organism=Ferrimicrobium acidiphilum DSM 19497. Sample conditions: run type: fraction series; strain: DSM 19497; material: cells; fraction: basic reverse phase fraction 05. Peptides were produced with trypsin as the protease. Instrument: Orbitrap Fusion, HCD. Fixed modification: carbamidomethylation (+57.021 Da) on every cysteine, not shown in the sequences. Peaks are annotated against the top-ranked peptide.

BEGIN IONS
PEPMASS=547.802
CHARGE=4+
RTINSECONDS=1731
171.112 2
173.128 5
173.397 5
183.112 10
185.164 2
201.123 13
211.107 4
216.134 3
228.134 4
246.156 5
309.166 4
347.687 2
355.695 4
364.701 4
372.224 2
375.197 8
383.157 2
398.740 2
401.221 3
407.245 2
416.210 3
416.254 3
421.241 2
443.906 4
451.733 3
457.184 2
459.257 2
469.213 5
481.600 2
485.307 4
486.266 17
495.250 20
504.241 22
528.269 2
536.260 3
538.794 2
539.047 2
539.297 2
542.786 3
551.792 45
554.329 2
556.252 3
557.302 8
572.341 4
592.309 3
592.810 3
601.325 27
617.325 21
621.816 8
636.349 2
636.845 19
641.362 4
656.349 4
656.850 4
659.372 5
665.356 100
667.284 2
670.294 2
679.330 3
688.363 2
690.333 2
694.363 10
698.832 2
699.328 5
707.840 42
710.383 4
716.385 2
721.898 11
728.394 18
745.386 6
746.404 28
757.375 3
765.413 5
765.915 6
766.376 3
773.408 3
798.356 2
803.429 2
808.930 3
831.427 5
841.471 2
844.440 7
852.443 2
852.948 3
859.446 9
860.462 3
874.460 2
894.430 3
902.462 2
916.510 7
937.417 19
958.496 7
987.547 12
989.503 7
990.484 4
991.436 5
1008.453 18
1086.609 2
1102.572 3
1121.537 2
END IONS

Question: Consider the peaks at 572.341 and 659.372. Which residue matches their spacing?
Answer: gap=87.031; residue=serine (S); residue mass=87.032

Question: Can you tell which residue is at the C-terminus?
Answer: Lysine (K)

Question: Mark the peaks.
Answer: 486.266 y5+ | 557.302 y6+ | 694.363 y7+ | 347.687 y7++ | 831.427 y8+ | 902.462 y9+ | 451.733 y9++ | 495.250 y10++ | 1102.572 y11+ | 551.792 y11++ | 601.325 y12++ | 401.221 y12+++ | 636.845 y13++ | 665.356 y14++ | 443.906 y14+++ | 721.898 y15++ | 481.600 y15+++ | 765.413 y16++ | 808.930 y17++ | 852.443 y18++ | 216.134 b2+ | 372.224 b4+ | 485.307 b5+ | 572.341 b6+ | 659.372 b7+ | 746.404 b8+ | 916.510 b10+ | 987.547 b11+ | 1086.609 b12+ | 201.123 y2-NH3+ | 542.786 y11-H2O++ | 592.810 y12-NH3++ | 656.349 y14-H2O++ | 554.329 b6-H2O+ | 641.362 b7-H2O+ | 728.394 b8-H2O+ | 364.701 b8-H2O++ | 841.471 b9-H2O+ | 421.241 b9-H2O++ | 171.112 internal LG | 228.134 internal GAV | 656.850 y14-H2O++ 13C | 765.915 y16++ 13C | 852.948 y18++ 13C

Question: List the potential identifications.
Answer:
- SKGVLSSSLGAVLSAHHAPGNAK, probability 99%

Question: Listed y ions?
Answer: y5, y6, y7, y8, y9, y10, y11, y12, y13, y14, y15, y16, y17 and y18.

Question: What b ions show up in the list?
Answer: b2, b4, b5, b6, b7, b8, b10, b11 and b12.